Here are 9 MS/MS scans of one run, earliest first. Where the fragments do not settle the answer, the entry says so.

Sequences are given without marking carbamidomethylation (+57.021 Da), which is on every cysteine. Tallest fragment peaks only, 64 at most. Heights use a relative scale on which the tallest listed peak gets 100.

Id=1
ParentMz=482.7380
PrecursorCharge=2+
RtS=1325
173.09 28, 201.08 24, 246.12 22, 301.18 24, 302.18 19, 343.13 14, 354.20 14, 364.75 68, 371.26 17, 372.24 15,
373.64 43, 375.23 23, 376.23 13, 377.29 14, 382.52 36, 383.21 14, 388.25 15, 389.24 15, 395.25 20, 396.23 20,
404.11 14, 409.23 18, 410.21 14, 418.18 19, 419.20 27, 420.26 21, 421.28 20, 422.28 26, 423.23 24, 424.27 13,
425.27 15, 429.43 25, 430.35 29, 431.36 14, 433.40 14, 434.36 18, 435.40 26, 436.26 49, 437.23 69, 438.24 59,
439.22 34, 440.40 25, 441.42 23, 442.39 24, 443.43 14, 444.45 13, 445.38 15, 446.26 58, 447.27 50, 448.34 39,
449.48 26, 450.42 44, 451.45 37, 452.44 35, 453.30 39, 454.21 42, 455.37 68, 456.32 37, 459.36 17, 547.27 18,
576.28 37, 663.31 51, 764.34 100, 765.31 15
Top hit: SLTSSNEAR - 0.90
Modified residues: none | Chemical formula: C37H65N13O17 | Theoretical neutral mass: 963.4621 Da | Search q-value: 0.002 | Source protein: Acyl-CoA thioesterase (TCDM_00720, V5BBF0) | Location: 156-164
Assignments:
  246.12 y2
  375.23 y3
  576.28 y5
  663.31 y6
  764.34 y7
  201.08 b2
  389.24 b4
  371.26 b4-H2O
  173.09 a2
  765.31 y7 iso1

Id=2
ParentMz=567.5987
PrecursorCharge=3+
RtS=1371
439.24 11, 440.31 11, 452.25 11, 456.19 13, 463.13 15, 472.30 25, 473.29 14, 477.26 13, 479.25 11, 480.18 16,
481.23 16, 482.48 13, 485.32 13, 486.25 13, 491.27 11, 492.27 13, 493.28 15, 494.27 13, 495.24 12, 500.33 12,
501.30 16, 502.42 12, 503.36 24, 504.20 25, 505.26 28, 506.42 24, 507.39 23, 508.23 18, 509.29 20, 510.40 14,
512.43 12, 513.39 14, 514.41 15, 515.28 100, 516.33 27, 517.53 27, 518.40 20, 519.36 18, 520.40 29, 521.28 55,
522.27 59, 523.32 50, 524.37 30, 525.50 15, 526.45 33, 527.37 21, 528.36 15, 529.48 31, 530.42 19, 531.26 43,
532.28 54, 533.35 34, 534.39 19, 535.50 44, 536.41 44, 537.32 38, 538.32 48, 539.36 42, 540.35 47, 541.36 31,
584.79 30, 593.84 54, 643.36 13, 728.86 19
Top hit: ARPESEGDTDQPAATR - 0.40
Assignments:
  515.28 y5
  643.36 y6
  472.30 b9 2+
  593.84 b11 2+

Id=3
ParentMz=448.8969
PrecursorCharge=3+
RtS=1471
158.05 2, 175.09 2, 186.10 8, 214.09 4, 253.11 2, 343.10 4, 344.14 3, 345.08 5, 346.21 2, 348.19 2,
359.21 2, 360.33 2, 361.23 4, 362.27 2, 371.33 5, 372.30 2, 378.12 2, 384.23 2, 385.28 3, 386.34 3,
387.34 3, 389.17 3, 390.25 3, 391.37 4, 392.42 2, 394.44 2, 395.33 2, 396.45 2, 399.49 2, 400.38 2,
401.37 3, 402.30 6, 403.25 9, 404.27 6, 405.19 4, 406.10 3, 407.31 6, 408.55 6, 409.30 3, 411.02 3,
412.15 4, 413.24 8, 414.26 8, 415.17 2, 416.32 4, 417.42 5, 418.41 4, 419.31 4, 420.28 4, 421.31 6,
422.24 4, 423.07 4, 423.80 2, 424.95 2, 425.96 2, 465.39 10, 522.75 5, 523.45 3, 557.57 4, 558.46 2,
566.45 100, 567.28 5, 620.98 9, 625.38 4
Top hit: NVSDIGNHHPVR - 0.80
Assignments:
  371.33 y3
  465.39 y8 2+
  566.45 y10 2+
  416.32 b4

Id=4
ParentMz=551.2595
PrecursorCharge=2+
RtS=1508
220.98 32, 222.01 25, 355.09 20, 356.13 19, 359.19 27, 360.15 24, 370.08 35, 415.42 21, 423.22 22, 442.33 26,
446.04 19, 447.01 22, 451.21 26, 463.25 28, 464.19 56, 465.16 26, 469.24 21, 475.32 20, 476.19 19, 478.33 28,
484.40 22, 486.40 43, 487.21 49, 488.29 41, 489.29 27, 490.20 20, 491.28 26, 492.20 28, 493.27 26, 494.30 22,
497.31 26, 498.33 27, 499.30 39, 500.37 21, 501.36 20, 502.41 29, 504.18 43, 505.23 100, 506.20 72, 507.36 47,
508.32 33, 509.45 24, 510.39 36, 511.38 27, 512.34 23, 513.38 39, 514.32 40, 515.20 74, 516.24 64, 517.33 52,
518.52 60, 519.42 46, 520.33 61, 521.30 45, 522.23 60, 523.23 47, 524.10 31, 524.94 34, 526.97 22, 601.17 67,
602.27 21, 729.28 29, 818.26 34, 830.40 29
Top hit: [+42.0106]-SAATQHSMAR - 0.80
Assignments:
  464.19 y4
  601.17 y5
  729.28 y6
  830.40 y7
  451.21 y8 2+
  359.19 y3-H2O
  355.09 b4-H2O
  602.27 y5 iso1

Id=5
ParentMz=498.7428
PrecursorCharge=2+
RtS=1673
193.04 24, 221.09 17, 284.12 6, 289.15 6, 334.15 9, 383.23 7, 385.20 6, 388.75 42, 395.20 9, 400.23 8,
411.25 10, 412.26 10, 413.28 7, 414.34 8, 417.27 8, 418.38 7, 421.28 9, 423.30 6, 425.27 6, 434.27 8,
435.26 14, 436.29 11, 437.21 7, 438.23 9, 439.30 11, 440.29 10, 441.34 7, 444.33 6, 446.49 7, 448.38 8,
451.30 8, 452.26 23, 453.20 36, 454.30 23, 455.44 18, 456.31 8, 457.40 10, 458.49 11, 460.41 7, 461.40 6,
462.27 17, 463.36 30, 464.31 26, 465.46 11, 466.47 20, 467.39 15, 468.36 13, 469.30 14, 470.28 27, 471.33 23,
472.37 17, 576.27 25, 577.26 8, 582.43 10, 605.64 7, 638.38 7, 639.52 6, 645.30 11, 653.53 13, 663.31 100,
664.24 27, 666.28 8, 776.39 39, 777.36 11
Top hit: GYISYEHK - 0.98
Modified residues: none | Chemical formula: C46H65N11O14 | Theoretical neutral mass: 995.4712 Da | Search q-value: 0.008 | Source protein: COP9 signalosome complex subunit 12 (TCDM_04771, V5BKA5) | Location: 509-516
Assignments:
  284.12 y2
  576.27 y4
  663.31 y5
  776.39 y6
  388.75 y6 2+
  470.28 y7 2+
  221.09 b2
  334.15 b3
  421.28 b4
  395.20 y3-H2O
  645.30 y5-H2O
  193.04 a2
  577.26 y4 iso1
  664.24 y5 iso1
  777.36 y6 iso1

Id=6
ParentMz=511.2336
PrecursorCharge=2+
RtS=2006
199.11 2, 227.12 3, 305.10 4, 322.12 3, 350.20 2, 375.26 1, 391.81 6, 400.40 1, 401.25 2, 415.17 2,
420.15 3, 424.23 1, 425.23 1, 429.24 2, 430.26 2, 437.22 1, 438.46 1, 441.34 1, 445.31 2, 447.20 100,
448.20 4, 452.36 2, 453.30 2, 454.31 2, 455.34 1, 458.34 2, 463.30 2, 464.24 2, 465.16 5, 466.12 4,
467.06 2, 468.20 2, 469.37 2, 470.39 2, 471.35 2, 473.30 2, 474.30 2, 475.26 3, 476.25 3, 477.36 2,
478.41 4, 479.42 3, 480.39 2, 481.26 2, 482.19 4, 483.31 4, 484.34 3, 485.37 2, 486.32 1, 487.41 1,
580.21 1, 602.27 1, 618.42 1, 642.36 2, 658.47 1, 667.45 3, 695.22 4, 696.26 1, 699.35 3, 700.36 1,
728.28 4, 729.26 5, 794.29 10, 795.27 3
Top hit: none found

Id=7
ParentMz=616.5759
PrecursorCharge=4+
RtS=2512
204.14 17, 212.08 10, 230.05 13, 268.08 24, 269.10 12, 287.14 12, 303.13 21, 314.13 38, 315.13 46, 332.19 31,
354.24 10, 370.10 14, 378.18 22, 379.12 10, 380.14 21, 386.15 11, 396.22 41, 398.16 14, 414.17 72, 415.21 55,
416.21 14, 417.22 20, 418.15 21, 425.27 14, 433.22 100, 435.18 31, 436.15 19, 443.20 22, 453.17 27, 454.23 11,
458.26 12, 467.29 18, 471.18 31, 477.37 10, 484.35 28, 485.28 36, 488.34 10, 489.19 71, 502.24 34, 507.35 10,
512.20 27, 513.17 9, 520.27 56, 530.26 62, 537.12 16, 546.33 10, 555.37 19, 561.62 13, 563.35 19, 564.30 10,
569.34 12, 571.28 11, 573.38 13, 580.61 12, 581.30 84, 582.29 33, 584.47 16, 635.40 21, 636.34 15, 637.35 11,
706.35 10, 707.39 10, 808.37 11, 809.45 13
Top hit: no peptide assigned

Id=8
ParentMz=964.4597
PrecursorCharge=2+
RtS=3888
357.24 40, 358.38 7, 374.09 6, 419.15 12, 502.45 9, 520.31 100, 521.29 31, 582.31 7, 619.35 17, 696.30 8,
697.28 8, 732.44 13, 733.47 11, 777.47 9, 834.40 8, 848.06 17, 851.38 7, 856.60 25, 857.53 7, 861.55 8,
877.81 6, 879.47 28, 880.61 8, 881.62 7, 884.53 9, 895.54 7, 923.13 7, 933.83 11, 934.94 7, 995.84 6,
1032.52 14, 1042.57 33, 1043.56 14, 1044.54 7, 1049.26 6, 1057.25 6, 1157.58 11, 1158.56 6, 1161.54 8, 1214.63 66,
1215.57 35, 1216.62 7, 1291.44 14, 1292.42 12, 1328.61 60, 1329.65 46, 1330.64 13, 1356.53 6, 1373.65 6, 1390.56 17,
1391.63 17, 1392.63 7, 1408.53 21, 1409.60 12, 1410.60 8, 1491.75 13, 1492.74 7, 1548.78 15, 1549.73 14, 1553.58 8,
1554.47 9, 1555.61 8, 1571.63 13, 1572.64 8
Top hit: unassigned

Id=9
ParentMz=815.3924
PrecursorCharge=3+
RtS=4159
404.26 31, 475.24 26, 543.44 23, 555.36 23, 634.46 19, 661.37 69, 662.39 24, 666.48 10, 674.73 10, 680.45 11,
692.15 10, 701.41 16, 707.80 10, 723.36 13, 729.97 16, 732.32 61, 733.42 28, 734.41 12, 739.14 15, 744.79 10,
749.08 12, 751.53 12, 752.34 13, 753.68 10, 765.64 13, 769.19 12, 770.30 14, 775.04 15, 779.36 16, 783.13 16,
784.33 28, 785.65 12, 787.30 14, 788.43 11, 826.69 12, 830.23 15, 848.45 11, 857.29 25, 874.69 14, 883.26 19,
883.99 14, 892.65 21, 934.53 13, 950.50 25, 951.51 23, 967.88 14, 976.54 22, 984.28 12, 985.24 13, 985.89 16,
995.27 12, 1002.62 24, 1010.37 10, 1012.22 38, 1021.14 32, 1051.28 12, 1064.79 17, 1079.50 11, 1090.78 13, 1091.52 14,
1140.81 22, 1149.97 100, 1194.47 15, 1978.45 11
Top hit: no peptide assigned

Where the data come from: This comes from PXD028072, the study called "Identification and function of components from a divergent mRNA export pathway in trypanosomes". Source organism: Trypanosoma cruzi Dm28c. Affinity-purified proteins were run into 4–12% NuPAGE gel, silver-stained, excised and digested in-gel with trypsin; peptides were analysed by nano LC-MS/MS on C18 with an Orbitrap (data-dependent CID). Sample details: strain: Dm28c; treatment: pull-down bait TcSub2. Proteolysis was carried out with trypsin. MS used: LTQ Orbitrap XL ETD. The fragment scans are low resolution (about ±0.5 m/z).